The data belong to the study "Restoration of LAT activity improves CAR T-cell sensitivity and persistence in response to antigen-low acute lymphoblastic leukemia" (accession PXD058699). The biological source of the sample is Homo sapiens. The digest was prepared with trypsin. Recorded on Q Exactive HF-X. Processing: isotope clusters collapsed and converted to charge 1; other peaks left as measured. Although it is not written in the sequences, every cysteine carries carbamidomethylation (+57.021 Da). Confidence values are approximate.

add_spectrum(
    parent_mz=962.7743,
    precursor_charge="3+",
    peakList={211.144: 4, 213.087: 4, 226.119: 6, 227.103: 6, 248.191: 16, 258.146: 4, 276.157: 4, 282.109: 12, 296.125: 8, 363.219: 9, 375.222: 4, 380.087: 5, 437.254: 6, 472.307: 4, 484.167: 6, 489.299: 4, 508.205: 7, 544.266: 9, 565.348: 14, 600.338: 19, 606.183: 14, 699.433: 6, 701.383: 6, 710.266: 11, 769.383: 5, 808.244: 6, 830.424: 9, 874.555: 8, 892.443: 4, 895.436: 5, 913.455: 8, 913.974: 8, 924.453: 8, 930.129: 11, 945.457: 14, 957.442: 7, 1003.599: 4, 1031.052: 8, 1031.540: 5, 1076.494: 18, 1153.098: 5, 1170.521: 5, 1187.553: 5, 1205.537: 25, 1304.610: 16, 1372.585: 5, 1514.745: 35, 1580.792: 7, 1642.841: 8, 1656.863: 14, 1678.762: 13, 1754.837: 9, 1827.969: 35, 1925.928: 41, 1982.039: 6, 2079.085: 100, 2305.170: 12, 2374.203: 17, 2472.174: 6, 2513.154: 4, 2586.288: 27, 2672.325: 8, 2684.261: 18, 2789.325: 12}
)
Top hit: DS[Phospho]PDSPEPPNKKPLVEMDETPQVEK (prob. 0.60); DSPDS[Phospho]PEPPNKKPLVEMDETPQVEK (prob. 0.35)
Too few site-determining ions to place the modification firmly.
Source protein: Integrator complex subunit 13 (INTS13, Q9NVM9)
Organism: Homo sapiens
Neutral mass: 2885.301 Da
What each peak is for the first candidate: 211.14 [PL internal] | 213.09 [PD internal] | 226.12 [PQ internal] | 227.10 [PE internal] | 258.15 [y2-H2O+] | 276.16 [y2+] | 282.11 [b3-H3PO4+] | 375.22 [y3+] | 380.09 [b3+] | 437.25 [PPNK internal] | 484.17 [b5-H3PO4+] | 565.35 [PPNKK internal] | 600.34 [y5+] | 701.38 [y6+] | 710.27 [b7-H3PO4+] | 808.24 [b7+] | 830.42 [y7+] | 930.13 [precursor-H3PO4+++] | 945.46 [y8+] | 1031.05 [y18-H2O++] | 1031.54 [y18-NH3++] | 1076.49 [y9+] | 1153.10 [y20++] | 1205.54 [y10+] | 1304.61 [y11+] | 1372.59 [b12+] | 1514.75 [y13+] | 1642.84 [y14+] | 1982.04 [y17+] | 2079.09 [y18+] | 2305.17 [y20+] | 2374.20 [y21-H2O+] | 2586.29 [y23-H2O+]